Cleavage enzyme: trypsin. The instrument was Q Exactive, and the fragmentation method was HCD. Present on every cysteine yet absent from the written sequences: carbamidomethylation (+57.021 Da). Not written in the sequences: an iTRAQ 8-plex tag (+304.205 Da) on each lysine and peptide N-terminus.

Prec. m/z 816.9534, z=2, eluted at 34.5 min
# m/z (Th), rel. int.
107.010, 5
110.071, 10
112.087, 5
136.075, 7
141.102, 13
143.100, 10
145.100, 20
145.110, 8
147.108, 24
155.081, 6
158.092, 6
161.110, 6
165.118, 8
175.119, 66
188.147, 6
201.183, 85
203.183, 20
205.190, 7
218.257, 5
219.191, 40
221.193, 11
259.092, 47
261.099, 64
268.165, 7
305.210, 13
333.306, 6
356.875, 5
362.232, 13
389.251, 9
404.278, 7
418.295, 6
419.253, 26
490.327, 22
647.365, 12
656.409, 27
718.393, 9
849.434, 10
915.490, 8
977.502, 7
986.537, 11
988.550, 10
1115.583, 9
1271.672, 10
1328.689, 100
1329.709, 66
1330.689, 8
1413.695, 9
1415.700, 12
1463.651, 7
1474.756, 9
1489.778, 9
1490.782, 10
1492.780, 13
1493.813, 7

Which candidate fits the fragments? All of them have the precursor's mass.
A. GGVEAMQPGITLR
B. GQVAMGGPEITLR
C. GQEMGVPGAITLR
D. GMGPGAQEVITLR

A fits best. A count of matched b and y ions gives 12 for A, 4 for B, 4 for C and 4 for D.

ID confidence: 0.99
Peak annotations: 112.087 [immonium R-NH3], 158.092 [y1-NH3], 175.119 [y1], 268.165 [int. PGI], 305.210 [cleaved tag], 362.232 [b1], 389.251 [y3], 419.253 [b2], 490.327 [a3], 647.365 [b4], 656.409 [y6], 718.393 [b5], 849.434 [b6], 977.502 [b7], 986.537 [y9], 1115.583 [y10], 1271.672 [y12], 1328.689 [b11-NH3]